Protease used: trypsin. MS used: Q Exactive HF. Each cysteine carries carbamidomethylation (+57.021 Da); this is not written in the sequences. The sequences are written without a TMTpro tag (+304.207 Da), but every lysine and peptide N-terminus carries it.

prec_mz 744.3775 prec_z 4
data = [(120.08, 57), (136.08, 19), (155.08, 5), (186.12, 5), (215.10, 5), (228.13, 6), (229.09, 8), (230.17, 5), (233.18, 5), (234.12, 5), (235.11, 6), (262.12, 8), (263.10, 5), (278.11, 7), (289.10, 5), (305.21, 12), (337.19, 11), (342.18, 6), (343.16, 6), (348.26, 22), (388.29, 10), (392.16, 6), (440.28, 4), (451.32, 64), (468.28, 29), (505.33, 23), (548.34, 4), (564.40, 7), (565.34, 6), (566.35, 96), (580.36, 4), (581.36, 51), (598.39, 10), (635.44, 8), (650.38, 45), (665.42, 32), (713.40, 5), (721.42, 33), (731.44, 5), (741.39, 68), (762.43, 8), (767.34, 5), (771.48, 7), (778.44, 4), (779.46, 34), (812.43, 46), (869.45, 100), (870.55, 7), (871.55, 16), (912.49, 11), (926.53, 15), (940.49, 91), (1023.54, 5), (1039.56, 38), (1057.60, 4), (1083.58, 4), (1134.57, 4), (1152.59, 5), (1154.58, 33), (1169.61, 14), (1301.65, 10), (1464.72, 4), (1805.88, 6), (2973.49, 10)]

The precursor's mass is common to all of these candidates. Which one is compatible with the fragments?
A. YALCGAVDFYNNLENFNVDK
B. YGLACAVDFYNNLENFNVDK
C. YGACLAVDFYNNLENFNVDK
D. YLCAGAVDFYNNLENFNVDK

The answer is D.

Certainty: near certain, 99%
Interpreted peaks: {"120.08": "Imm-F", "136.08": "Imm-Y", "215.10": "VD internal", "228.13": "NL internal", "229.09": "NN internal", "234.12": "NF-CO internal", "235.11": "DF-CO internal", "262.12": "NF internal", "263.10": "DF internal", "278.11": "YN internal", "289.10": "CAG internal", "305.21": "intact tag", "342.18": "NNL internal", "343.16": "GAVD internal", "392.16": "YNN internal", "440.28": "a1", "451.32": "y1", "468.28": "b1", "548.34": "y2-H2O", "566.35": "y2", "581.36": "b2", "665.42": "y3", "713.40": "a3", "741.39": "b3", "762.43": "y4-NH3", "779.46": "y4", "812.43": "b4", "869.45": "b5", "912.49": "a6", "926.53": "y5", "940.49": "b6", "1023.54": "y6-NH3", "1039.56": "b7", "1152.59": "y7-NH3", "1154.58": "b8", "1169.61": "y7", "1301.65": "b9", "1464.72": "b10", "1805.88": "b13"}